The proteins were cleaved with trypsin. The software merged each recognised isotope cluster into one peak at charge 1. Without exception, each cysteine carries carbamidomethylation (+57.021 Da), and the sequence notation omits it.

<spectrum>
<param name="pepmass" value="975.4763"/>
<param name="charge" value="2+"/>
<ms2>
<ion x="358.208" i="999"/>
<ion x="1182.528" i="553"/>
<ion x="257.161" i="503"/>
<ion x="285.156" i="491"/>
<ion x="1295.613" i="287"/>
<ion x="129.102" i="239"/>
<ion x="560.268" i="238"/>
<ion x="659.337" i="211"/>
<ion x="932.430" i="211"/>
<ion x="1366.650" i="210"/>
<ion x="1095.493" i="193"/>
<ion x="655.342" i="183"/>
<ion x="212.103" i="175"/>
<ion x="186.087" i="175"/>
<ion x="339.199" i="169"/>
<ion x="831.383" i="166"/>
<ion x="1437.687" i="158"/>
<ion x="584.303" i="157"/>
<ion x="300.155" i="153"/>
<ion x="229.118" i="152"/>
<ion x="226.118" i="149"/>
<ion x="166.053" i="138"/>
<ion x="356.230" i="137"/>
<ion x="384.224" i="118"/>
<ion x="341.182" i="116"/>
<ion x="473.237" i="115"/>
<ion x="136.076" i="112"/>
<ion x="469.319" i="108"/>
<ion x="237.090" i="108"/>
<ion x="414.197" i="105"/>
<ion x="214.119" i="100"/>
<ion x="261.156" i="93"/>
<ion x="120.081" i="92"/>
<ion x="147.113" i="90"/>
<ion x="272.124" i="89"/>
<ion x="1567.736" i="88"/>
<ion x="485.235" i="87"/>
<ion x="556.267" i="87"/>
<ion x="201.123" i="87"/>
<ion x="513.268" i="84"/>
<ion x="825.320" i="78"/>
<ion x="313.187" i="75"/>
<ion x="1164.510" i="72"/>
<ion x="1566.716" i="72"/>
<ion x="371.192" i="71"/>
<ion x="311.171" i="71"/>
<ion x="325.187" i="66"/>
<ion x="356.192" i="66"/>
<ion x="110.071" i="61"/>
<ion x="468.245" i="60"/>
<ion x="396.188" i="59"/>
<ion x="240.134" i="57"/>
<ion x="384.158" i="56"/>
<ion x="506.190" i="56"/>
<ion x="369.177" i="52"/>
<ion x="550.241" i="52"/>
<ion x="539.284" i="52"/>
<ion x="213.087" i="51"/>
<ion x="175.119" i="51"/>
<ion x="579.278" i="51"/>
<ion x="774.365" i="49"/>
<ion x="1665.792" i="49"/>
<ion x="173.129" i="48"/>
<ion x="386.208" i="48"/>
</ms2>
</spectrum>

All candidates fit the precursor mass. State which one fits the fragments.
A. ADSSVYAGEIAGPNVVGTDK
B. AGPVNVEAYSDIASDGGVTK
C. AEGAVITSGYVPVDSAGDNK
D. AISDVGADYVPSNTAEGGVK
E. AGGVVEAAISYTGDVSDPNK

E

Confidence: confident
Assigned peaks:
| m/z | ion |
|---|---|
| 147.11 | y1 |
| 261.16 | y2 |
| 358.21 | y3 |
| 473.24 | y4 |
| 560.27 | y5 |
| 659.34 | y6 |
| 774.37 | y7 |
| 831.38 | y8 |
| 932.43 | y9 |
| 1095.49 | y10 |
| 1182.53 | y11 |
| 1295.61 | y12 |
| 1366.65 | y13 |
| 1437.69 | y14 |
| 1566.72 | y15 |
| 1665.79 | y16 |
| 186.09 | b3 |
| 285.16 | b4 |
| 384.22 | b5 |
| 513.27 | b6 |
| 584.30 | b7 |
| 655.34 | b8 |
| 129.10 | y1-H2O |
| 341.18 | y3-NH3 |
| 1164.51 | y11-H2O |
| 257.16 | a4 |
| 356.23 | a5 |
| 173.13 | int IS-CO |
| 201.12 | int IS |
| 212.10 | int PN |
| 213.09 | int DP |
| 214.12 | int GGV |
| 229.12 | int VE |
| 272.12 | int EAA |
| 300.16 | int VEA |
| 313.19 | int GGVV |
| 371.19 | int VEAA |
| 136.08 | Y immonium |